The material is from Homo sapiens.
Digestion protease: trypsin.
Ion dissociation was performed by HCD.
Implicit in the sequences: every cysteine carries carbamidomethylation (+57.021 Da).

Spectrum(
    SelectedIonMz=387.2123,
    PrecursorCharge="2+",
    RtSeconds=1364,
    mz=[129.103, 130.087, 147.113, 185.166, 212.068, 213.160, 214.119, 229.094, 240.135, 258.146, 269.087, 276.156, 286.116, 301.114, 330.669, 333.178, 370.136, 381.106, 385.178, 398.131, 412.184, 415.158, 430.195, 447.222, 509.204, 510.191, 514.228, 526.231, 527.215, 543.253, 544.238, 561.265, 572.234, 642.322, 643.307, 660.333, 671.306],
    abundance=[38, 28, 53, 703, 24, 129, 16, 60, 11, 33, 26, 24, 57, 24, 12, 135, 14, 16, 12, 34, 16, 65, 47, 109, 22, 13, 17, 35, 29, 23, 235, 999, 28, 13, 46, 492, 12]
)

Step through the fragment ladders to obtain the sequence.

Precursor m/z 387.2123, charge 2+, neutral mass 772.410 Da.

y ladder, read from the C-terminal end, beginning with water plus a proton (19.018):
y1 147.113: +128.095 = K
y2 276.156: +129.043 = E
y3 333.178: +57.022 = G
y4 447.222: +114.044 = N
y5 561.265: +114.043 = N
y6 660.333: +99.068 = V
Taking the last y ion from MH+ leaves 113.08 = L/I

The peptide in the match is LVNNGEK, at 772.408 Da by calculation. The mass differences alone cannot distinguish L from I.

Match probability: 99%
What each peak is:
- y1-H2O, 129.10
- y1-NH3, 130.09
- y1, 147.11
- a2, 185.17
- b2, 213.16
- int. VN, 214.12
- int. NN, 229.09
- y2-H2O, 258.15
- y2, 276.16
- int. NNG, 286.12
- int. NGE, 301.11
- y6²⁺, 330.67
- y3, 333.18
- int. NNGE, 415.16
- y4-NH3, 430.20
- y4, 447.22
- y5-H2O, 543.25
- y5-NH3, 544.24
- y5, 561.27
- y6-H2O, 642.32
- y6-NH3, 643.31
- y6, 660.33